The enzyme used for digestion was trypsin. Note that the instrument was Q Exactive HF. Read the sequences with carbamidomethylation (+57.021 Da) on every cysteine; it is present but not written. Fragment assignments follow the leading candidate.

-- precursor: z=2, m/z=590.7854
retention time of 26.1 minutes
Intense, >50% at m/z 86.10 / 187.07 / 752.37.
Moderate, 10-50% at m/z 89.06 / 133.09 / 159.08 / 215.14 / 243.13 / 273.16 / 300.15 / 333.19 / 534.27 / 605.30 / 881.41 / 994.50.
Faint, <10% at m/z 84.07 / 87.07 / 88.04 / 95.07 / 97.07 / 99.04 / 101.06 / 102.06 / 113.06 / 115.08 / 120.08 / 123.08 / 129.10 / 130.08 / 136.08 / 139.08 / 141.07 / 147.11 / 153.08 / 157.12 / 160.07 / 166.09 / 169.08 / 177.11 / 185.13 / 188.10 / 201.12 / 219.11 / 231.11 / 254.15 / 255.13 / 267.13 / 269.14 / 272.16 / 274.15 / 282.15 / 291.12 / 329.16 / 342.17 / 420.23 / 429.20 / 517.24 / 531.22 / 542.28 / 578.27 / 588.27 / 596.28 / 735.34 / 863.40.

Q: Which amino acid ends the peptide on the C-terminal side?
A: K = lysine.

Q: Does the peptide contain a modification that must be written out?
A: No reportable modification.

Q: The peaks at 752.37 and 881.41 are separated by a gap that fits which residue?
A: It works out to 129.04, which fits glutamate (E) (residue mass 129.04).

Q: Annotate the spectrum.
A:
147.11: y1 +K
534.27: y4 +NSW
605.30: y5 +A
752.37: y6 +F
881.41: y7 +E
994.50: y8 +L
187.07: b2 +DA
300.15: b3 +L
429.20: b4 +E
129.10: y1-H2O
517.24: y4-NH3
735.34: y6-NH3
863.40: y7-H2O
282.15: b3-H2O
88.04: a1
159.08: a2
185.13: AL internal
215.14: LE-CO internal
219.11: FA internal
243.13: LE internal
86.10: L/I immonium
102.06: E immonium
120.08: F immonium

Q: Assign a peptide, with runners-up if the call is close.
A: DALEFANSWK, probability 0.99